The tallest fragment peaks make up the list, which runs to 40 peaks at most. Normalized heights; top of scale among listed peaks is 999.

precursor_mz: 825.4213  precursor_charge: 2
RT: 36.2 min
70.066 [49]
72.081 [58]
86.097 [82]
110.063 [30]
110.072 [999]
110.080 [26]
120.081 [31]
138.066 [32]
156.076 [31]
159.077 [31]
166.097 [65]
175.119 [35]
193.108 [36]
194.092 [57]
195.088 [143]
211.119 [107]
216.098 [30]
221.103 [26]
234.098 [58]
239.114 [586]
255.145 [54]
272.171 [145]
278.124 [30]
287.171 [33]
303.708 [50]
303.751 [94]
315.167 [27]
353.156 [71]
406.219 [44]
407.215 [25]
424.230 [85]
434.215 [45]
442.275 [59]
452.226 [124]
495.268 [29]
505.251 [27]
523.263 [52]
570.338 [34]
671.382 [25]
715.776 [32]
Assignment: HTGGVAGGNDITQGLPR, 99%
PTMs: none; Calculated monoisotopic mass: 1648.8281 Da; Error: -0.1 ppm; Intensity explained: 78%; Bonds covered: 9 of 16; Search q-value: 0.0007; Protein: DNA-directed RNA polymerase subunit beta' (rpoC, A0A3F3H2A3); Location: 941-957; Organism: Fructobacillus tropaeoli; Observed mass: 1648.828 Da; Peptide ends: one end was not made by the enzyme; Order not fixed by the main ion series: H1-T2, G7-I11, G14-L15
Explained peaks:
- imm(P), 70.066
- imm(V), 72.081
- imm(L/I), 86.097
- imm(H), 110.072
- TG internal, 159.077
- y1, 175.119
- a2, 211.119
- TGG internal, 216.098
- b2-H2O, 221.103
- b2, 239.114
- y2-NH3, 255.145
- y2, 272.171
- b3-H2O, 278.124
- TGGV internal, 315.167
- b4, 353.156
- a5, 424.230
- b5-H2O, 434.215
- y4, 442.275
- b5, 452.226
- a6, 495.268
- b6-H2O, 505.251
- b6, 523.263
- y5, 570.338
- y6, 671.382

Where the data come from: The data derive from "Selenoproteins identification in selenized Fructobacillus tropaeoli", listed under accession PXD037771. In terms of species, the sample is from Fructobacillus tropaeoli. Recorded for this sample: strain: CRL 2034; material: cell-free extract; medium: MRSf; time: 24 h growth; extract: size-exclusion chromatography selenium peak fraction, trypsin digest. Digestion protease: trypsin. Note that the data were acquired on Q Exactive HF with HCD fragmentation.